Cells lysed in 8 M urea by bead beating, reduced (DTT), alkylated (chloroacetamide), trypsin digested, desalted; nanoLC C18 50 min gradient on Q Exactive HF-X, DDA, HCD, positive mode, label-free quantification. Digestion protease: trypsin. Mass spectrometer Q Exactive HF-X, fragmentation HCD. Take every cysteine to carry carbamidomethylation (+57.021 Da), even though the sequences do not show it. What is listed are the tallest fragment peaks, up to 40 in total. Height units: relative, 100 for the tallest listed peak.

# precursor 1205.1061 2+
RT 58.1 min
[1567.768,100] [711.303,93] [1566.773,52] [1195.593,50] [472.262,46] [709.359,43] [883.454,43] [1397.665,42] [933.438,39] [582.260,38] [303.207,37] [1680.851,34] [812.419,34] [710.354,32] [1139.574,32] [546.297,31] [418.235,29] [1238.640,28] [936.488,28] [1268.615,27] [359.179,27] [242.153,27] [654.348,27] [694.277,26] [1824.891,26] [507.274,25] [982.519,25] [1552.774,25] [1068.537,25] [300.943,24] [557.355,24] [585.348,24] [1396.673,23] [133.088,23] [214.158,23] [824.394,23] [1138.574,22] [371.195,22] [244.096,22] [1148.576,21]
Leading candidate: IPFNISGQGQEGAQVASAFAFNR
Confidence in the match: highly likely
PTMs: none | Formula: C107H161N31O33 | Error: +4.3 ppm | Stretches of unproven order: P2-N4, S6-Q8, G9-E11, G12-Q14, S17-A18, A20-R23
Interpreted peaks: PFN internal = 359.179 | b4 = 472.262 | y4 = 507.274 | a5 = 557.355 | b5 = 585.348 | y5 = 654.348 | y7 = 812.419 | y8 = 883.454 | y9 = 982.519 | y22-H2O 2+ = 1139.574 | y22 2+ = 1148.576 | y12 = 1238.640 | y15 = 1552.774 | y18 = 1824.891